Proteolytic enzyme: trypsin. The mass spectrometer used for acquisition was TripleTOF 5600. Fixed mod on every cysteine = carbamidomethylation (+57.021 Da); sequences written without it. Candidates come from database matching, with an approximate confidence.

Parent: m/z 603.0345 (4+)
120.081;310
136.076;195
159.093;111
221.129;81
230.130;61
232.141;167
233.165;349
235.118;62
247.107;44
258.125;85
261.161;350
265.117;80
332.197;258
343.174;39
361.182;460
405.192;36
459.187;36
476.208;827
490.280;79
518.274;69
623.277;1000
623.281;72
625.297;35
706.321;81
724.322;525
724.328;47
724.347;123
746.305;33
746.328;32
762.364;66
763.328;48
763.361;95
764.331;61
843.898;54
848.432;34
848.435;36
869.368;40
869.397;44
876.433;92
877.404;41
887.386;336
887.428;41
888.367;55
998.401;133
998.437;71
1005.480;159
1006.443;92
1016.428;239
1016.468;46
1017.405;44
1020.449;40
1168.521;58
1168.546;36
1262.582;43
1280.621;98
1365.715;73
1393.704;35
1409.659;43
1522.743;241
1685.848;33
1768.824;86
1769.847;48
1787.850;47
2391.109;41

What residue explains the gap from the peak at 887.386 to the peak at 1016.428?
Measured gap 129.042 versus residue mass 129.043: a match to glutamate (E).

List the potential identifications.
IFAWPHKDNNGIEYTFDEGR
Assignment confidence: firm, 99%
Other candidates: none in contention

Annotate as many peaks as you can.
623.277 = y5, 476.208 = y4, 361.182 = y3, 261.161 = b2, 233.165 = a2, 887.386 = y7, 120.081 = immonium F, 332.197 = b3, 1522.743 = b13, 1016.428 = y8, 136.076 = immonium Y, 232.141 = y2, 159.093 = immonium W, 1280.621 = b11, 1768.824 = b15-H2O, 258.125 = internal AW, 706.321 = y6-H2O, 265.117 = internal YT, 490.280 = a4, 1365.715 = a12, 998.437 = y8-H2O, 518.274 = b4, 235.118 = internal PH, 230.130 = internal AW-CO, 1168.521 = y10-H2O, 1769.847 = b15-NH3, 724.328 = y6, 1016.468 = b17-NH3 2+, 247.107 = internal YT-H2O, 869.368 = y7-H2O, 343.174 = y3-H2O, 405.192 = internal FAW, 459.187 = y4-NH3, 1393.704 = b12

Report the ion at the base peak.
The peak at m/z 623.277 is y5: the last 5 residues (FDEGR), charge 1+.

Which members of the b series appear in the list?
b2, b3, b4, b11, b12 and b13.